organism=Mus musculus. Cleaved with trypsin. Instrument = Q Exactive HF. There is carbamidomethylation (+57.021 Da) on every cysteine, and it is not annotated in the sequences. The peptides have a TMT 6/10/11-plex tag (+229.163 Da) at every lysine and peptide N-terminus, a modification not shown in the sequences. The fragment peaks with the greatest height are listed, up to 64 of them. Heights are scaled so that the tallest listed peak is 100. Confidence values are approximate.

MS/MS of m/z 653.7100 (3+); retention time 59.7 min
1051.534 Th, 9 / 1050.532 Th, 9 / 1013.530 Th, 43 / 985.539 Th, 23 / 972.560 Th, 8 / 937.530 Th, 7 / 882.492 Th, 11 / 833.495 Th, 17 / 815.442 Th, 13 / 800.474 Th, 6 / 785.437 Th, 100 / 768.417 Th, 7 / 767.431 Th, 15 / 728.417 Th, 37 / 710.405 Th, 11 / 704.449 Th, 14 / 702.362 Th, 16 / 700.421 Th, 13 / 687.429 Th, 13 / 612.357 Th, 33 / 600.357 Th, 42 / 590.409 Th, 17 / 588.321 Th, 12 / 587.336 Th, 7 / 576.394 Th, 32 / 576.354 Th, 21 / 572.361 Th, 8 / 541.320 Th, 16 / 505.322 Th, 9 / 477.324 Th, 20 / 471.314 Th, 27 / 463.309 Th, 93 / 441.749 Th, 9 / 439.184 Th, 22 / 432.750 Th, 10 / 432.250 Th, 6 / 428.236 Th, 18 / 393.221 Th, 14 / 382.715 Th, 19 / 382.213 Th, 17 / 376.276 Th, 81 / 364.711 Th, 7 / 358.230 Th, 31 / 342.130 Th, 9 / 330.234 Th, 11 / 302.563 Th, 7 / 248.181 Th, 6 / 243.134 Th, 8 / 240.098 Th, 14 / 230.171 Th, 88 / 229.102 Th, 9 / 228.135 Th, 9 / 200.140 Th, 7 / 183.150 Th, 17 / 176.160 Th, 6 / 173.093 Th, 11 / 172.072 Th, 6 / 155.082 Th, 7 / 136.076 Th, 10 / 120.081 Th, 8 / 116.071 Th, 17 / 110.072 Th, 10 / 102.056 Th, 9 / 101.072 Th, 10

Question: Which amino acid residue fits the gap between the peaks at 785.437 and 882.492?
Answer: Spacing 97.055 -> proline (P), residue mass 97.053.

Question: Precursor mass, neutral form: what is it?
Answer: Neutral mass: 1958.108 Da; formula: (m/z − 1.00728) × 3.

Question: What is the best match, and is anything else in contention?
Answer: QLEQGPMIEQLSK (almost certain, 99%)

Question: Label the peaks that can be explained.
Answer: Q immonium at 101.072, E immonium at 102.056, int(GP) at 155.082, int(PM) at 229.102, cleaved tag at 230.171, int(LE) at 243.134, a1 at 330.234, b1 at 358.230, y1 at 376.276, y2 at 463.309, b2 at 471.314, a3 at 572.361, y3 at 576.394, b3 at 600.357, y4-NH3 at 687.429, a4 at 700.421, y4 at 704.449, b4-H2O at 710.405, b4 at 728.417, b5-H2O at 767.431, b5-NH3 at 768.417, b5 at 785.437, y5 at 833.495, b6 at 882.492, a7 at 985.539, b7 at 1013.530

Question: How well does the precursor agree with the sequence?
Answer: The m/z should be 653.7044 in theory, so the error is +8.6 ppm.

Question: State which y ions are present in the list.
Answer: y1, y2, y3, y4 and y5.

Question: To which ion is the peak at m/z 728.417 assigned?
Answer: m/z 728.417 is b4: the first 4 residues (QLEQ), charge 1+.